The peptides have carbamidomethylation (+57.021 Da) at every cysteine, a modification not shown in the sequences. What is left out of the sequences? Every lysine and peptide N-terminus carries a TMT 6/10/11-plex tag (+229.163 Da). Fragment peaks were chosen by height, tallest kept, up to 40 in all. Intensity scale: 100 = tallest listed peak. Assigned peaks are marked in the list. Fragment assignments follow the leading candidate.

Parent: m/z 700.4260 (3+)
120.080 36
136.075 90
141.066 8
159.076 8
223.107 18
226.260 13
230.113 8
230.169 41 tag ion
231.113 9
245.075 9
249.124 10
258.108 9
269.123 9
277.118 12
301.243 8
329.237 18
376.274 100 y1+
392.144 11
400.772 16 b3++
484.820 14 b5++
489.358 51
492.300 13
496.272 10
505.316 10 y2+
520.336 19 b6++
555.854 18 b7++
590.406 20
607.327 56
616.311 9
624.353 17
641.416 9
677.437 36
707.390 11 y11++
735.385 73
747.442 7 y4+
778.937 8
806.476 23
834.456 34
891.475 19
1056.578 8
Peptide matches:
1. KVNPAAALEELEK	very high
Theoretical neutral mass: 2098.2606 Da | Cleavages seen: 8 of 12 | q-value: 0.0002 | Order not shown by the fragments: K1-V2, P4-A5, L8-E9, E10-L11

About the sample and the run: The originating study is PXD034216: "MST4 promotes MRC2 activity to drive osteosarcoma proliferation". The specimen is from Homo sapiens. Sample conditions: strain: SaOS-2; material: osteosarcoma cells; tmt mix: MST4 overexpression and empty vector control, three replicates each. The proteins were cleaved with trypsin. How were the spectra acquired? On Orbitrap Fusion, using HCD.